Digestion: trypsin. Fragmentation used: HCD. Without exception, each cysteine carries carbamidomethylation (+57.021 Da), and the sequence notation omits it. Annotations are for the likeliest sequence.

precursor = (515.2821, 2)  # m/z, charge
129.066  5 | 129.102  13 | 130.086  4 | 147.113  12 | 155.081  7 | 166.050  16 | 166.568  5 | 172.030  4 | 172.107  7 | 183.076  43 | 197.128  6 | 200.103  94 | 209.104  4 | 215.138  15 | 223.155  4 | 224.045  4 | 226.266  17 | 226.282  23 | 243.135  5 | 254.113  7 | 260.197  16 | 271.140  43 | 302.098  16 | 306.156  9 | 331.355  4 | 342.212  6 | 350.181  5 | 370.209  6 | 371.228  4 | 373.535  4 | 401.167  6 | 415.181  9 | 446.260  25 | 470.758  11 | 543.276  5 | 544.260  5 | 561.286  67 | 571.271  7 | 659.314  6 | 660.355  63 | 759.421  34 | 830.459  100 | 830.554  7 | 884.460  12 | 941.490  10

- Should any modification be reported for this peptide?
  Yes. Mods: deamidation on N6.

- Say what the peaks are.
  y1-H2O+ 129.10
y1-NH3+ 130.09
y1+ 147.11
a2+ 172.11
b2-NH3+ 183.08
b2+ 200.10
internal-EI-CO 215.14
internal-EI 243.14
b3-NH3+ 254.11
y2+ 260.20
b3+ 271.14
internal-N(deam)GE 302.10
a4+ 342.21
b4+ 370.21
y3-H2O+ 371.23
internal-VN(deam)GE 401.17
internal-N(deam)GEI 415.18
y4+ 446.26
y9-H2O++ 470.76
y5-H2O+ 543.28
y5-NH3+ 544.26
y5+ 561.29
y6+ 660.36
y7+ 759.42
y8+ 830.46
y9-NH3+ 941.49

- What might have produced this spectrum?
  AQAVVN(deam)GEIK
Posterior probability: 99%

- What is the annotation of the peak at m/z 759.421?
  Ion: y7+. m/z: 759.421. Corresponds to the last 7 residues (VVNGEIK), charge 1+.

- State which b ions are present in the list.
  b2, b3 and b4.

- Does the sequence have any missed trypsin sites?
  None were missed.